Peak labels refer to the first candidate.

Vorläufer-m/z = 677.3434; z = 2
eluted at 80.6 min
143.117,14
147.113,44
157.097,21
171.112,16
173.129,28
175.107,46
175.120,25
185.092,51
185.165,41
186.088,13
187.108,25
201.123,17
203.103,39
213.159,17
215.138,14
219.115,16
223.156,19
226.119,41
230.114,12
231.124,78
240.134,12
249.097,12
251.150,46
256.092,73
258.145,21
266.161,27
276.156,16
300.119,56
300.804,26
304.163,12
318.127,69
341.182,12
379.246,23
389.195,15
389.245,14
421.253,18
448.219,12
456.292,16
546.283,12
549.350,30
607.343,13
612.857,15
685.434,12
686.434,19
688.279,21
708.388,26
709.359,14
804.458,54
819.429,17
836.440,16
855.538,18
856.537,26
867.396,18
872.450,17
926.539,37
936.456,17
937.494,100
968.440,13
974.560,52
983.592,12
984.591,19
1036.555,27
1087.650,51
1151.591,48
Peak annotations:
y1 147.113
y2 276.156
y3 389.245
y5 607.343
y6 708.388
y7 836.440
y8 937.494
y9 1036.555
y10 1151.591
b2 203.103
b3 318.127
y2-H2O 258.145
y7-NH3 819.429
b2-H2O 185.092
b3-H2O 300.119
a2 175.107
int. QTFA 448.219
Potential peptides:
  TTDVTQTFAIEK, 0.90
Mods: none
Chemical formula: C59H96N14O22
Monoisotopic mass: 1352.6824 Da
Error: -7.5 ppm
Matched intensity: 35%
Protein match: Hepatocyte growth factor activator serine protease (Hgfac, F7ELL4)
Location: 506-517
Measured neutral mass: 1352.672 Da
Probable second peptide in the scan: KHLGLPVFNTVK, charge 2, m/z 676.91; its peaks: b2 266.161, b3 379.246, b5 549.350, y7 804.458, y9 974.560, y10 1087.650

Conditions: Sampled organism(s): Rattus norvegicus. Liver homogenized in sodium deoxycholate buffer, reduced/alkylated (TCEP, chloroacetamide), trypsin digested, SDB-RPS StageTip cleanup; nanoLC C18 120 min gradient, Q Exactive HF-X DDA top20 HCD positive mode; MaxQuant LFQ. Recorded for this sample: strain: Sprague-Dawley; material: liver; treatment: none (standard diet alone); dose: 0 mg/kg body weight; medium: standard diet; time: 12 weeks. The digest was prepared with trypsin. Fragmentation technique: HCD.